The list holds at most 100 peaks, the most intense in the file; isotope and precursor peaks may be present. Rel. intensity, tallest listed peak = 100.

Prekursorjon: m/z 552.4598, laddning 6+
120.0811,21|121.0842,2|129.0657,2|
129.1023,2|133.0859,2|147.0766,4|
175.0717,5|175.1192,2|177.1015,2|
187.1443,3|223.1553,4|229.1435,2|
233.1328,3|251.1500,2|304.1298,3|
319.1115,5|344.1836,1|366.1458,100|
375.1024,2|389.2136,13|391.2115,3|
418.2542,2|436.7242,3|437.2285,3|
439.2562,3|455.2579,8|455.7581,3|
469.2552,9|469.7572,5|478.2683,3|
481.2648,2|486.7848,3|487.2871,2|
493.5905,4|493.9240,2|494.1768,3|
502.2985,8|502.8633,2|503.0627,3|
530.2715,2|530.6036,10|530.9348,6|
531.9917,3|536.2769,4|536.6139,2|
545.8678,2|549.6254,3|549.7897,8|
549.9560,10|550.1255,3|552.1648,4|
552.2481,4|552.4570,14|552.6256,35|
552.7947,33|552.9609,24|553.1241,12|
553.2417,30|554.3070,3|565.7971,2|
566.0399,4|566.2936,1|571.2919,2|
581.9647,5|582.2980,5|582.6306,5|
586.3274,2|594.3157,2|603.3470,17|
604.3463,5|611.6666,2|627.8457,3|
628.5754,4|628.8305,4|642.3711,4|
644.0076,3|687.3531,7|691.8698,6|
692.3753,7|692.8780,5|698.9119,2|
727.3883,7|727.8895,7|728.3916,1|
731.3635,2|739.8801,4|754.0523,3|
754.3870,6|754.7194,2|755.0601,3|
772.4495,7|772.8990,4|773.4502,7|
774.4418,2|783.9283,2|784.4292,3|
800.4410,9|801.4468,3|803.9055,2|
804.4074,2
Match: FSRPAQLHIGFQALHQFC(cam)AQHGRPPRPR (confidence 0.99)
Molecular formula: C148H225N51O35S
Precursor error: +1.1 ppm
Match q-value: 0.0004
Observed mass: 3308.715 Da
Order taken from the database: F1-R3, P4-Q6, F17-C18, A19-Q20, G22-P27
Ion assignments:
552.63  parent^6 isotope
552.79  parent^6 2nd isotope
552.96  parent^6 3rd isotope
120.08  immonium F
552.46  parent^6
549.96  parent-NH3^6 2nd isotope
469.26  b8^2
800.44  b7
549.79  parent-NH3^6 isotope
692.38  b12^2 isotope
727.89  b13^2 isotope
727.39  b13^2
687.35  b6
772.45  a7
691.87  b12^2
754.39  y19^3 isotope
692.88  b12^2 2nd isotope
581.96  y14^3
469.76  b8^2 isotope
582.63  y14^3 2nd isotope
582.30  y14^3 isotope
536.28  y13^3
493.59  y12^3
739.88  y12^2
478.27  y8-NH3^2
549.63  parent-NH3^6
801.45  b7 isotope
754.05  y19^3
554.31  b10^2
550.13  parent-NH3^6 3rd isotope
486.78  y8^2
391.21  b3
627.85  b11^2
755.06  y19^3 3rd isotope
731.36  y12-NH3^2
493.92  y12^3 isotope
418.25  y7^2
175.12  y1
754.72  y19^3 2nd isotope
487.29  y8^2 isotope
803.91  y13^2
586.33  y10^2
804.41  y13^2 isotope
121.08  immonium F isotope
783.93  b14^2
536.61  y13^3 isotope
344.18  b6^2
728.39  b13^2 2nd isotope

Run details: Origin (species): Homo sapiens. Recorded for this sample: strain: MDA-MB-231; material: cell lysate; treatment: IMP-1088 (NMT inhibitor); dose: 100 nM; time: 24 h; medium: low-glucose DMEM with 10% FBS; extract: no SrtA control, biotin peptide enrichment. Enzymatic digestion was performed using trypsin. Note that the data were acquired on Q Exactive with HCD fragmentation.